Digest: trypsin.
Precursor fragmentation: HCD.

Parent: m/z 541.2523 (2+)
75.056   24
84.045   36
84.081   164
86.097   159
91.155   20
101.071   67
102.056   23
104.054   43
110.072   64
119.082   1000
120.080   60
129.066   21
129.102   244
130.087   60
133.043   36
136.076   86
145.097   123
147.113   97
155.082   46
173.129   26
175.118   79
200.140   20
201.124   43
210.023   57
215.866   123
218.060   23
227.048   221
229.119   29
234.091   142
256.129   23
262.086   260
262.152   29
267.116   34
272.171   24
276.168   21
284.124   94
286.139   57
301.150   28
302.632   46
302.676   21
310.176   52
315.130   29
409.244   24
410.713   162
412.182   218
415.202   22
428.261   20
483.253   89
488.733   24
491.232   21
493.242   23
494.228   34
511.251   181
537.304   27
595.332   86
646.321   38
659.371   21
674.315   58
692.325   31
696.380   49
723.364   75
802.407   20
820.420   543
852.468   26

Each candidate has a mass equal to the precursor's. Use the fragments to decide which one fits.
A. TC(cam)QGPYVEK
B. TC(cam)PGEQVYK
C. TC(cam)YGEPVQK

Candidate B: TC(cam)PGEQVYK.

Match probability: 0.99
Peak identities: 820.420 is y_7 | 262.086 is b_2 | 129.102 is y_1-H2O | 412.182 is internal PGEQ | 511.251 is internal PGEQV | 84.081 is imm(K-NH3) | 410.713 is y_7++ | 234.091 is a_2 | 147.113 is y_1 | 284.124 is internal PGE | 136.076 is imm(Y) | 723.364 is y_6 | 101.071 is imm(Q) | 130.087 is y_1-NH3 | 674.315 is internal PGEQVY | 310.176 is y_2 | 84.045 is imm(E-H2O) | 133.043 is imm(C(cam)) | 315.130 is internal GEQ | 537.304 is y_4 | 409.244 is y_3 | 102.056 is imm(E) | 802.407 is y_7-H2O